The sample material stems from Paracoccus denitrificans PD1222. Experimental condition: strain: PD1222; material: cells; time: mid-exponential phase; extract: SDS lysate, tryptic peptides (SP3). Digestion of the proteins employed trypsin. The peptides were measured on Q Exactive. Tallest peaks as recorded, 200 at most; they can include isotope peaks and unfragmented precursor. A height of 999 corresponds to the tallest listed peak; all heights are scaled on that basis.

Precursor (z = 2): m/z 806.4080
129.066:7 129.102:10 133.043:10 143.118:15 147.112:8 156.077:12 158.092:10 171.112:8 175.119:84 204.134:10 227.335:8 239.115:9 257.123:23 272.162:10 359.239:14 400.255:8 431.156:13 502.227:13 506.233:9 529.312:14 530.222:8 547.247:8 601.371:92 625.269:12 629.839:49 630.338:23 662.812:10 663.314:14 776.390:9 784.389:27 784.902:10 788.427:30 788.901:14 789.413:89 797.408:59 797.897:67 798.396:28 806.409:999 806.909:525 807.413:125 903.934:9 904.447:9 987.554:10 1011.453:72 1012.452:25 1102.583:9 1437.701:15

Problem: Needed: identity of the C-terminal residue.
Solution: It is arginine (R).

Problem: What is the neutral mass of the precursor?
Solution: A neutral mass of 1610.801 Da follows from (m/z − 1.00728) × 2.

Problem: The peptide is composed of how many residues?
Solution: Number of residues: 14.

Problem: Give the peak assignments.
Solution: y1 (175.119), y3 (359.239), y5 (601.371), y9 (987.554), y10 (1102.583), y11^2 (629.839), b2 (239.115), b5 (625.269), b9 (1011.453), b9^2 (506.233), b12^2 (662.812), b13 (1437.701), y1-NH3 (158.092), p-H2O^2 (797.408), p-NH3^2 (797.897), p^2 (806.409), internal GL-CO (143.118), internal GL (171.112), internal TGL (272.162), y11^2 13C (630.338), b12^2 13C (663.314), p-NH3^2 13C (798.396), p^2 13C (806.909), p^2 13C2 (807.413), b9 13C (1012.452)

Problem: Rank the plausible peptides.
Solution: HTDRDTGLDIEAIR (prob. 99%)

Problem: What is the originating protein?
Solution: Pyruvate carboxylase (Pden_4144, A1B9L4), residues 786 to 799.

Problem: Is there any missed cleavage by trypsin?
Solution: Yes; the enzyme missed 1, after R4.

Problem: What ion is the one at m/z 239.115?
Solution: The ion at m/z 239.115 is b2, corresponding to the first 2 residues (HT), charge 1+.